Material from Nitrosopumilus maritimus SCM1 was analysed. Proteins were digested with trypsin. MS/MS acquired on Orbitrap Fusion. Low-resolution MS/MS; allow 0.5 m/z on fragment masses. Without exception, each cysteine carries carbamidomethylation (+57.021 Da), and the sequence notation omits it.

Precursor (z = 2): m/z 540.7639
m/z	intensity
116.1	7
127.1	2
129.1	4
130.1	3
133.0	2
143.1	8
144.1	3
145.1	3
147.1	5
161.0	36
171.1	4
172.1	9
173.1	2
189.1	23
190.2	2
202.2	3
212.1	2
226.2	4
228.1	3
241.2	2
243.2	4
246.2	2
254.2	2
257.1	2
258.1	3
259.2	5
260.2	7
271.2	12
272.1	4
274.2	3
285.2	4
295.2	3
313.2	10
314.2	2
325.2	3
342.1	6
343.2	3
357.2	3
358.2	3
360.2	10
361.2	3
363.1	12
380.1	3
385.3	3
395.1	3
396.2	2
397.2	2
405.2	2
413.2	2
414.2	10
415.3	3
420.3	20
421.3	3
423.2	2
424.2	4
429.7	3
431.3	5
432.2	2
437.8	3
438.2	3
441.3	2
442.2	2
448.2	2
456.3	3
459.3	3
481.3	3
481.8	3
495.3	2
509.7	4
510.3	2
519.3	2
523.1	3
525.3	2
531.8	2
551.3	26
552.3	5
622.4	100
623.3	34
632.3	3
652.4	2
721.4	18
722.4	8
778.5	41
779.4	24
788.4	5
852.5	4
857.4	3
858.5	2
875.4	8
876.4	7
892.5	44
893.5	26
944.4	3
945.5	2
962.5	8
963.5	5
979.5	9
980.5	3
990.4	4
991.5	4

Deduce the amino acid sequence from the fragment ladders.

The precursor's neutral mass is 1079.513 Da, given m/z 540.7639 and charge 2+.

y ions: C-terminus first, starting mass water plus a proton (19.018):
y1 147.1: +128.1 = K/Q
y2 260.2: +113.1 = L/I
y3 420.3: +160.1 = C(+57.02)
y4 551.3: +131.0 = M
y5 622.4: +71.1 = A
y6 721.4: +99.0 = V
y7 778.5: +57.1 = G
y8 892.5: +114.0 = N
y9 979.5: +87.0 = S
Subtracting the last y ion from MH+: 101.0 = T

The b-ion series, read from the N-terminus, with a start of 1.007 (one proton):
b2 189.1: +188.1 = maybe G + M, or S + T; order not shown
b4 360.2: +171.1 = maybe G + N; order not shown
b5 459.3: +99.1 = V

The matched peptide reads TSNGVAMCLK and has a calculated mass of 1079.510 Da. The ladders do not distinguish L from I or K from Q.

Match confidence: 99%
Matched peaks:
- y1, 147.1
- y2, 260.2
- y3, 420.3
- y4, 551.3
- y5, 622.4
- y6, 721.4
- y7, 778.5
- y8, 892.5
- y9, 979.5
- b2, 189.1
- b4, 360.2
- b5, 459.3
- y1-H2O, 129.1
- y2-NH3, 243.2
- y8-NH3, 875.4
- y9-NH3, 962.5
- b2-H2O, 171.1
- b2-NH3, 172.1
- b3-H2O, 285.2
- b4-H2O, 342.1
- b5-H2O, 441.3
- b5-NH3, 442.2
- a2, 161.0
- y3 iso1, 421.3
- y4 iso1, 552.3
- y5 iso1, 623.3
- y6 iso1, 722.4
- y7 iso1, 779.4
- y8 iso1, 893.5
- y9-NH3 iso1, 963.5
- y9 iso1, 980.5